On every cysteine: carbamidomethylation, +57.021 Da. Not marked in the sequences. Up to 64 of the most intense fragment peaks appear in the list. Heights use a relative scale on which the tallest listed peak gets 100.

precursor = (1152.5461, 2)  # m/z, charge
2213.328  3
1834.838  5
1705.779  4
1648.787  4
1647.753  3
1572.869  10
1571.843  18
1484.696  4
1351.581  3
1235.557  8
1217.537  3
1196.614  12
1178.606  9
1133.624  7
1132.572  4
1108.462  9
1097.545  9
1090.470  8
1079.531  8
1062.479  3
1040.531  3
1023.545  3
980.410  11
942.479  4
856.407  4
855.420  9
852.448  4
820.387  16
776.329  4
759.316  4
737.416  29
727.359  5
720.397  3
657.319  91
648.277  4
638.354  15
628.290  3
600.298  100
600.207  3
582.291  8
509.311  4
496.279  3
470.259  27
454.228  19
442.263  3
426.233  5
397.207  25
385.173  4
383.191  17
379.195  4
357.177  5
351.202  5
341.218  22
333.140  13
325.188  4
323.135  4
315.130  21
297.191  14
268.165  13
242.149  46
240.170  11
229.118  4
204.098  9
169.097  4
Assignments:
169.097: PA internal
204.098: y2
229.118: VE internal
242.149: b2
268.165: PAV internal
315.130: y3-H2O
325.188: GPGI internal
333.140: y3
341.218: b3
357.177: QVE internal
383.191: PAVD internal
397.207: VEPA internal
442.263: a4
454.228: QVEP internal
470.259: b4
582.291: y6-H2O
600.298: y6
638.354: b6
657.319: y7
720.397: b7-NH3
737.416: b7
820.387: y8
852.448: b8
980.410: y9
1040.531: b10
1079.531: b11-H2O
1090.470: y10-H2O
1097.545: b11
1108.462: y10
1178.606: b12-H2O
1196.614: b12
1351.581: y13
1484.696: b14
1647.753: b15
1834.838: y18
Ranked matches:
1) LQVEPAVDTSGVQCYGPGIEGQ | 0.99
Modifications: only the fixed ones | Theoretical neutral mass: 2303.0740 Da | Error: +1.6 ppm | Matched intensity: 78% | Cleavages seen: 16 of 21 | Organism: Homo sapiens | Neutral mass: 2303.078 Da | Stretches of unproven order: L1-Q2, P5-A6, P17-I19, G21-Q22

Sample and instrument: organism=Homo sapiens. Experimental condition: material: peripheral blood mononuclear cell nuclear extract; treatment: none (nuclear proteome); extract: nuclear extract, FASP digest; method: label-free, SAX fractionation; fraction: SAX pH 8. Fragmentation mode: HCD.